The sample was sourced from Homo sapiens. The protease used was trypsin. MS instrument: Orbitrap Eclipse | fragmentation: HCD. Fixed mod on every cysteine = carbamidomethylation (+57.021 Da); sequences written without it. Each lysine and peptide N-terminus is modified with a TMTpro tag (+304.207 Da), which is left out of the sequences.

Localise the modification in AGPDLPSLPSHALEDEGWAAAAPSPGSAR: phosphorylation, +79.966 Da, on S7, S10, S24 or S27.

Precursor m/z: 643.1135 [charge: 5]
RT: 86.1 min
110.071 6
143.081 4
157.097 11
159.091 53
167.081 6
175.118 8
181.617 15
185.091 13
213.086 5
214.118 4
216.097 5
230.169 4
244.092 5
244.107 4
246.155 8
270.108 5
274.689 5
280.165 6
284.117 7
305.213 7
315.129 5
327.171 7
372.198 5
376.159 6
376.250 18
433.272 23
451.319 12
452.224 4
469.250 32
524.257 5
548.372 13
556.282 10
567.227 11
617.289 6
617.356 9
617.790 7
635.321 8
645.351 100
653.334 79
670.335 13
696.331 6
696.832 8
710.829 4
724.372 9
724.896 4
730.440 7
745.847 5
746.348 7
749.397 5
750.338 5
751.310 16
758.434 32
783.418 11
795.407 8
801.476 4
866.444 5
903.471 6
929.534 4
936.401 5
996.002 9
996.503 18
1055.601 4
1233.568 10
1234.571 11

Modification at S27 explains y5++ at 284.117 and y5 at 567.227; modification at S24 does not. Looking at y5 at 567.227, y7 at 751.310 and b17++ at 996.002, the match is with S27, not with S10. Take y5 at 567.227, y7 at 751.310 and b17++ at 996.002: this evidence fits S27 and not S7. The answer is S27, corresponding to AGPDLPSLPSHALEDEGWAAAAPSPGS[Phospho]AR.

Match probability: 99%
Annotated peaks: b4 645.351; y7-H3PO4 653.334; W immonium 159.091; b5 758.434; y5-H3PO4 469.250; b2 433.272; b1 376.250; b17++ iso1 996.503; y7 751.310; int(PS) 185.091; y5 567.227; int(PS-CO) 157.097; y6-H3PO4 556.282; a4 617.356; y8-H3PO4 724.372; b17++ 996.002; y9-H3PO4 795.407; y2 246.155; y1 175.118; intact tag 305.213; a5 730.440; y7-H3PO4++ 327.171; y5++ 284.117; int(PS-H2O) 167.081; y7++ 376.159; H immonium 110.071; y10-H3PO4 866.444; int(PD) 213.086; y4-H3PO4 372.198; int(GPD) 270.108; int(AAA) 214.118; int(AA) 143.081; b8 1055.601; int(GW) 244.107